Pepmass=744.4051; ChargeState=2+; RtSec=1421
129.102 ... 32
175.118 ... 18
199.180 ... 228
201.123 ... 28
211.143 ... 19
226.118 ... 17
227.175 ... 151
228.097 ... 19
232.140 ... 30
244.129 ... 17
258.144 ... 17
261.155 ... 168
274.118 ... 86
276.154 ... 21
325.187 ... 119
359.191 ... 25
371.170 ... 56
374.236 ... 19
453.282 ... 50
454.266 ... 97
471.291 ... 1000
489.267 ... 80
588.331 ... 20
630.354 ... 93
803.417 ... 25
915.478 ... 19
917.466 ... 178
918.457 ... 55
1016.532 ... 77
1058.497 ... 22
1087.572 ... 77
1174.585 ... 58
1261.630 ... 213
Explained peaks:
199.180  a2
1261.630  y12
917.466  y8
227.175  b2
454.266  b5-H2O
489.267  y4
1087.572  y10
1016.532  y9
129.102  y1-H2O
359.191  int. LSSA
803.417  y7
276.154  y2
588.331  y5
258.144  y2-H2O
Putative peptide: ILSSAVNNTVNVEK
Posterior probability: 99%
Mods: none; Molecular formula: C63H110N18O23; Monoisotopic mass: 1486.7991 Da; Error: -2.3 ppm; Intensity explained: 40%; Bond coverage: 8 of 13; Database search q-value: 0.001; Protein match: Isopropylmalate dehydrogenase-like domain-containing protein (NEZAVI_LOCUS4030, A0A9P0H3V6); Residues: 350-363; Protein's organism: Nezara viridula

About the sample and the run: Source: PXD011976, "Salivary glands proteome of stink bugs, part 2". The sample is from Nezara viridula. Proteolytic enzyme: trypsin. Mass spectrometer: Q Exactive Plus.